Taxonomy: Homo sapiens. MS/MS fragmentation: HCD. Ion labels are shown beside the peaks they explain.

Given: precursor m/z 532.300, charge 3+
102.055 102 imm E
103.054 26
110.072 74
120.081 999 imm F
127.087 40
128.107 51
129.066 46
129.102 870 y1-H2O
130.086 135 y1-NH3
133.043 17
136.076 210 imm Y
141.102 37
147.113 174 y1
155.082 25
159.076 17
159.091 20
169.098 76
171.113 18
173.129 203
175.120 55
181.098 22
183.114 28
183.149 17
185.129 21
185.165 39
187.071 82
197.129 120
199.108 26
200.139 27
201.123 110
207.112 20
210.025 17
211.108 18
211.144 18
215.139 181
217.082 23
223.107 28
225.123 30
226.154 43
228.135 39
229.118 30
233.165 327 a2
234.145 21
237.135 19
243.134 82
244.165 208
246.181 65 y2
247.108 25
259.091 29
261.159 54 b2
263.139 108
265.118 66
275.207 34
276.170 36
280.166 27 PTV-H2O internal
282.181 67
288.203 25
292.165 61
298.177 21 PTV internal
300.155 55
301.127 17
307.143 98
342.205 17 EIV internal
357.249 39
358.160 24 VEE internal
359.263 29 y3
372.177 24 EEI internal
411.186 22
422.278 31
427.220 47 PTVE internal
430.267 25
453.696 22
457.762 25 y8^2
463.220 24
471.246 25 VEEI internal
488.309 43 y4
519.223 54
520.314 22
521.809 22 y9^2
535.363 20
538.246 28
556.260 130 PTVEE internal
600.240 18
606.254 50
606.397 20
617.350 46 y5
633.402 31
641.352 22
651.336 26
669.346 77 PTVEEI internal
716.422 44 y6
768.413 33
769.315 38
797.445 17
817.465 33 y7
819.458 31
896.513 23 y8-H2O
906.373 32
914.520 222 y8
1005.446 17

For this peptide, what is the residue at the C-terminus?
That is lysine (K).

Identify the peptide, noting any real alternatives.
FLEYKPTVEEIVK - 90%

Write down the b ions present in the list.
b2.